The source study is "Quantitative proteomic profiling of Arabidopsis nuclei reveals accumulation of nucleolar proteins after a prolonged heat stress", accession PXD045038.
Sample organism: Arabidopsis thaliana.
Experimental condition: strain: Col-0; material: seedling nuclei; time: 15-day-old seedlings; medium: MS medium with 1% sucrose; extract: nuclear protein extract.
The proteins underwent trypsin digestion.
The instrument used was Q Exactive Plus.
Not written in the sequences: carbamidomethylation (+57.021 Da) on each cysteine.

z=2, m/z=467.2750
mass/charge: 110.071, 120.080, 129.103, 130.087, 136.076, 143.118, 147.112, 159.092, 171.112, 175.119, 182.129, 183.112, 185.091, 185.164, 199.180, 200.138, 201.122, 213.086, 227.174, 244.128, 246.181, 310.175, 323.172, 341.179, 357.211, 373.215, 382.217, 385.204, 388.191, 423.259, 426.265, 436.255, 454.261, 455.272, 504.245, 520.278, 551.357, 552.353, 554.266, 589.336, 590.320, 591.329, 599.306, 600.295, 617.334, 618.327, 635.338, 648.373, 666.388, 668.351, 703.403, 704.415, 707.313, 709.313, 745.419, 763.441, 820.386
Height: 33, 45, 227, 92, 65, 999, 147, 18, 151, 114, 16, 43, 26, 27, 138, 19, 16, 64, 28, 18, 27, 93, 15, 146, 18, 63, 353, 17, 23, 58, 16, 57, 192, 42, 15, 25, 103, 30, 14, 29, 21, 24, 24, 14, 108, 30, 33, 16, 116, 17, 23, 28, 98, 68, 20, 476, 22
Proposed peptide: GLPDKIYK
Match confidence: very strong
Chemical formula: C44H72N10O12
Precursor mass error: +2.5 ppm
Intensity explained: 69%
Bonds covered: 6 of 7
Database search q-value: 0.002
Protein: 23.6 kDa heat shock protein, mitochondrial (HSP23.6, Q96331)
Species: Arabidopsis thaliana
Residues the ladder does not order: G1-L2
Matched peaks:
129.103,y1-H2O
130.087,y1-NH3
136.076,imm Y
143.118,a2
147.112,y1
171.112,b2
185.091,internal PD-CO
213.086,internal PD
244.128,internal DK
310.175,y2
341.179,internal PDK
357.211,internal DKI
373.215,y6-H2O 2+
382.217,y6 2+
423.259,y3
520.278,internal DKIY
551.357,y4
648.373,y5-H2O
666.388,y5
745.419,y6-H2O
763.441,y6